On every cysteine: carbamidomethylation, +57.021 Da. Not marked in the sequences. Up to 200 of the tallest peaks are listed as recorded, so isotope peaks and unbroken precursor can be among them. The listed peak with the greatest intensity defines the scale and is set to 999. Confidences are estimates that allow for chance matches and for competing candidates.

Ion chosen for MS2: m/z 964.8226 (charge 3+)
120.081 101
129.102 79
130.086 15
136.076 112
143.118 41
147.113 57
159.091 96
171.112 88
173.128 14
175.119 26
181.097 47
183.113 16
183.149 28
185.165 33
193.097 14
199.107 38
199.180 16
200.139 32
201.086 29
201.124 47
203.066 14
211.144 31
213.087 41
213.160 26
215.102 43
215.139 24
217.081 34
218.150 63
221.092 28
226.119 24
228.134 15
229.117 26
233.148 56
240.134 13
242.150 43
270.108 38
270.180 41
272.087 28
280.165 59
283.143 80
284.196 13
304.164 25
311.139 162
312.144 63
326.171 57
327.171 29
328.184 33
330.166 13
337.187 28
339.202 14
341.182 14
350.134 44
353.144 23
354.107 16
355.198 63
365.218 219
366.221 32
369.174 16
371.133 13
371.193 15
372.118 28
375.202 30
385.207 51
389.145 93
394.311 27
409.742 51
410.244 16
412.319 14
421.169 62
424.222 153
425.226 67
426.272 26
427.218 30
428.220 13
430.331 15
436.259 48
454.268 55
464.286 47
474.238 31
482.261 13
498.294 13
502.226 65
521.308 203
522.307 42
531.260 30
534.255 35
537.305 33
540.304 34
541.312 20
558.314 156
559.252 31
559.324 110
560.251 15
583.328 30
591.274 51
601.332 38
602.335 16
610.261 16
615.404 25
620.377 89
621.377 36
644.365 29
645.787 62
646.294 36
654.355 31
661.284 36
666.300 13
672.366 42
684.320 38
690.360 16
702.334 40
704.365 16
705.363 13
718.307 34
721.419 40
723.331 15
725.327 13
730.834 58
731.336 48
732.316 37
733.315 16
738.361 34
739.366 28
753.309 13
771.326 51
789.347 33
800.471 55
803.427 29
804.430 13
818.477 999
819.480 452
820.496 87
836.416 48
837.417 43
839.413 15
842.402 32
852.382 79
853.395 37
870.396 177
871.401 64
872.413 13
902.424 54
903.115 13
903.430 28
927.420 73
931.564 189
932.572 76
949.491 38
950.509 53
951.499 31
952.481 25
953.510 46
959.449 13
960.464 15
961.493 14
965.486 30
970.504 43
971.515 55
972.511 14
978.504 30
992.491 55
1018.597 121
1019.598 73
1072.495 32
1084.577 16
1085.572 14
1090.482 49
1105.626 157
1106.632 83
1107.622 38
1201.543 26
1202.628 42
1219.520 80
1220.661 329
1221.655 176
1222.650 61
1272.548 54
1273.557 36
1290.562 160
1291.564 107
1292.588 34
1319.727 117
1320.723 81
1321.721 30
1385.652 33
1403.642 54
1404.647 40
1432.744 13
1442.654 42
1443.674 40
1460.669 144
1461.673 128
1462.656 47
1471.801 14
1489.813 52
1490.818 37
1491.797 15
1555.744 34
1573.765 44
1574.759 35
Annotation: y1 (147.11); y2 (218.15); y3 (365.22); y3++ (183.11); y4 (464.29); y5 (521.31); y6 (620.38); y7 (721.42); y8 (818.48); y8++ (409.74); y9 (931.56); y10 (1018.60); y11 (1105.63); y12 (1220.66); y13 (1319.73); y15 (1489.81); b3 (389.15); b4 (502.23); b5 (559.25); b7 (771.33); b8 (870.40); b9 (927.42); b10 (1090.48); b11 (1219.52); b12 (1290.56); b13 (1403.64); b14 (1460.67); b15 (1573.77); y1-H2O (129.10); y1-NH3 (130.09); y2-H2O (200.14); y2-NH3 (201.12); y8-H2O (800.47); y12-H2O (1202.63); y15-H2O (1471.80); b3-H2O (371.13); b8-H2O (852.38); b12-H2O (1272.55); b13-H2O (1385.65); b14-H2O (1442.65); b15-H2O (1555.74); a4 (474.24); a8 (842.40); internal LG-CO (143.12); internal LG (171.11); internal PT-H2O (181.10); internal LP-CO (183.15); internal LV-CO (185.17); internal GY-CO (193.10); internal PT (199.11); internal EA (201.09); internal SD (203.07); internal LP (211.14); internal PD (213.09); internal LV (213.16); internal DV (215.10); internal GY (221.09); internal DL (229.12); internal AIG (242.15); internal GPD (270.11); internal GLV (270.18); internal IGL (284.20); internal GVF (304.16); internal LVD (328.18); internal GYE (350.13); internal PTVG (355.20); internal GPDV (369.17); internal EAIG (371.19); internal GVFA (375.20); internal GLVD (385.21); internal GYEA (421.17); internal PTVGV (454.27); internal PTVGVF (601.33); internal PDVGYE (661.28); imm F (120.08); imm Y (136.08); imm W (159.09); y3 13C (366.22); y8++ 13C (410.24); y5 13C (522.31); b5 13C (560.25); internal PTVGVF 13C (602.34); y6 13C (621.38); y8 13C (819.48); b8 13C (871.40); y9 13C (932.57); y10 13C (1019.60); y11 13C (1106.63); y12 13C (1221.66); y12 13C2 (1222.65); b12-H2O 13C (1273.56); b12 13C (1291.56); y13 13C (1320.72); y13 13C2 (1321.72); b13 13C (1404.65); b14 13C (1461.67); y15 13C (1490.82); b15 13C (1574.76)
Assignment: WSDLGPDVGYEAIGLVDSSLPTVGVFAK, high / SWDLGPDVGYEAIGLVDSSLPTVGVFAK, very low
The peaks leave doubt about the order of one residue pair.
Modifications: none
Theoretical neutral mass: 2891.4593 Da
Error: -4.6 ppm
Intensity explained: 68%
Taxon: Homo sapiens
Residues whose order the peaks leave open: W1-D3, P6-D7

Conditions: Organism of origin: Homo sapiens. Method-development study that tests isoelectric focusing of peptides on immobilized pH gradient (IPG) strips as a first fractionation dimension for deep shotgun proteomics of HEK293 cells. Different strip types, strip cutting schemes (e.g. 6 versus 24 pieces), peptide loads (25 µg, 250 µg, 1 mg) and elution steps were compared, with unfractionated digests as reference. Experimental condition: run type: fraction series; strain: HEK293; material: cells; dose: 250 µg peptide; fraction: 01. Tandem mass spectra were obtained by HCD.